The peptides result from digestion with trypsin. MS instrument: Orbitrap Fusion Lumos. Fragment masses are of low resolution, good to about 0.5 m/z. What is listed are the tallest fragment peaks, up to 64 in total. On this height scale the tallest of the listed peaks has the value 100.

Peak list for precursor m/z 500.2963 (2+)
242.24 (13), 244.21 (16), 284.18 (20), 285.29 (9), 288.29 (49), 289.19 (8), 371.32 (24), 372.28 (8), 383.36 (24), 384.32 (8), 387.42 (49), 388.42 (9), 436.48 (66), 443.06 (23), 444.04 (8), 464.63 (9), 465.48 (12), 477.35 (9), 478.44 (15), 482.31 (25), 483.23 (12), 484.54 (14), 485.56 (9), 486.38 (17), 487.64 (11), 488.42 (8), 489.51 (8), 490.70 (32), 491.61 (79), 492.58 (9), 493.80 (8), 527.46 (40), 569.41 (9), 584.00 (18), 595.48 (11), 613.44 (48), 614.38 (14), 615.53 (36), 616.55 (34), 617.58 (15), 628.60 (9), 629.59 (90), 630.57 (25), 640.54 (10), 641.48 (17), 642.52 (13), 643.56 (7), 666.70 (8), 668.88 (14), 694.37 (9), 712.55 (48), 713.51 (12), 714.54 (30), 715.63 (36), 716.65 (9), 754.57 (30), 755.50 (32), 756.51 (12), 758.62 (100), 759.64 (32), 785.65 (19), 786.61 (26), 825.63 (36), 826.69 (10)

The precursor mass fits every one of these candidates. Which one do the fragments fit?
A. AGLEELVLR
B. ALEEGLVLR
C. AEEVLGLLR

Pick A, AGLEELVLR.

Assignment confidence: 99%
Marked peaks:
242.24: b3
288.29: y2
371.32: b4
372.28: b4 13C
387.42: y3
388.42: y3 13C
436.48: y7²⁺
491.61: precursor-H2O²⁺
595.48: b6-H2O
613.44: b6
614.38: b6 13C
629.59: y5
630.57: y5 13C
712.55: b7
713.51: b7 13C
758.62: y6
759.64: y6 13C
825.63: b8
826.69: b8 13C